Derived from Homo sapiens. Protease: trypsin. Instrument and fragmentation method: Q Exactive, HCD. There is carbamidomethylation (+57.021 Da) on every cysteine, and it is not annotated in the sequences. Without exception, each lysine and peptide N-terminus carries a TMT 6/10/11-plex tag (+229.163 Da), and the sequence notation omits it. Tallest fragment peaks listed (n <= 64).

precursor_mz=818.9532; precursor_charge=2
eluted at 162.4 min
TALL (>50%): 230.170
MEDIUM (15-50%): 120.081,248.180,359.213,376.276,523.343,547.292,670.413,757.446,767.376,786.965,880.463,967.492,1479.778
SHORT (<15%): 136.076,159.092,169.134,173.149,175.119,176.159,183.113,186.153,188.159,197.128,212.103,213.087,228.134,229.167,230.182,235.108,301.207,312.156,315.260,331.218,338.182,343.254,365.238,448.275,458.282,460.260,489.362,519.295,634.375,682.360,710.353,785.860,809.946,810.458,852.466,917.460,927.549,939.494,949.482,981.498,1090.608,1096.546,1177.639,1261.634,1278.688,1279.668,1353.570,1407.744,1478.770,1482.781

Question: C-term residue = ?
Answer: Lysine, K.

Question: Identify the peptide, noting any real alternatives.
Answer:
- ETSYGLSFFK	99%

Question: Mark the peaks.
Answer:
376.276 → y1
523.343 → y2
670.413 → y3
757.446 → y4
927.549 → y6
1090.608 → y7
1177.639 → y8
1278.688 → y9
359.213 → b1
460.260 → b2
547.292 → b3
710.353 → b4
767.376 → b5
880.463 → b6
967.492 → b7
1261.634 → b9
949.482 → b7-H2O
1096.546 → b8-H2O
331.218 → a1
519.295 → a3
682.360 → a4
852.466 → a6
939.494 → a7
809.946 → p-H2O^2
235.108 → int(SF)
120.081 → immonium F
136.076 → immonium Y
230.170 → whole tag